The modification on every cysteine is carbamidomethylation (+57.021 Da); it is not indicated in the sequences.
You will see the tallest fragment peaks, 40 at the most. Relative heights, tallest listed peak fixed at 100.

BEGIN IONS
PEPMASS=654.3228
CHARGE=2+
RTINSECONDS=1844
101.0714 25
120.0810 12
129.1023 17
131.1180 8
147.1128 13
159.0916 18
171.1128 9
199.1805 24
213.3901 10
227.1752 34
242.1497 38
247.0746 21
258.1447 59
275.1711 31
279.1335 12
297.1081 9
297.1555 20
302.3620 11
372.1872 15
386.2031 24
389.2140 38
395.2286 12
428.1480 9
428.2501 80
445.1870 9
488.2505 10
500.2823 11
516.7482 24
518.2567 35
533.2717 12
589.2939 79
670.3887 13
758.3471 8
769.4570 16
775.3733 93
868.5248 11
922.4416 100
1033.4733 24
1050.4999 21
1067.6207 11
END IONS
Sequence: SGLQFWAENQK
Match confidence: secure
Other contenders: none close
Mods: none | Chemical formula: C59H86N16O18 | Cleavages seen: 8 of 10 | Stretches of unproven order: S1-L3
Peak assignments: 922.4416 -> y7, 775.3733 -> y6, 589.2939 -> y5, 258.1447 -> b3, 389.2140 -> y3, 518.2567 -> y4, 275.1711 -> y2, 101.0714 -> imm. Q, 1033.4733 -> b9, 386.2031 -> b4, 516.7482 -> y8-18^2, 1050.4999 -> y8, 159.0916 -> imm. W, 129.1023 -> y1-18, 372.1872 -> y3-17, 147.1128 -> y1, 120.0810 -> imm. F, 533.2717 -> b5, 171.1128 -> internal-GL, 758.3471 -> y6-17
Further peaks fit a co-eluting peptide: QLAQVVGIPVER [z=2] - 242.1497 -> b2, 500.2823 -> y4, 670.3887 -> y6, 769.4570 -> y7, 868.5248 -> y8, 1067.6207 -> y10

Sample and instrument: The biological source of the sample is Legionella pneumophila. The protease used was trypsin. Instrument and fragmentation method: Q Exactive, HCD.